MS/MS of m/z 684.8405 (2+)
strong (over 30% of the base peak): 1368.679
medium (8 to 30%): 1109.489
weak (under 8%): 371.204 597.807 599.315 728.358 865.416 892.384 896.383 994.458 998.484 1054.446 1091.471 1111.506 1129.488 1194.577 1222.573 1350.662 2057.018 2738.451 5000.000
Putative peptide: RVDVEEHEDIK (99%)
Chemical formula: C57H93N17O22
Calculated monoisotopic mass: 1367.6681 Da
Error: -1.2 ppm
Share of listed intensity explained: 85%
Bond coverage: 7 of 10
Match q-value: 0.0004
Order not fixed by the main ion series: R1-D3, V4-E5
Explained peaks: 1368.679 = parent, 1109.489 = b9, 1222.573 = b10, 1194.577 = a10, 728.358 = b6, 994.458 = b8, 865.416 = b7, 599.315 = b5, 1091.471 = b9-H2O, 371.204 = b3, 998.484 = y8

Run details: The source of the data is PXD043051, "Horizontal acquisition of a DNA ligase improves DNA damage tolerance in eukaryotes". Species sampled: Adineta vaga. Sample details: material: whole animal soluble protein extract. Protein digestion was performed with trypsin. Spectra from timsTOF Pro.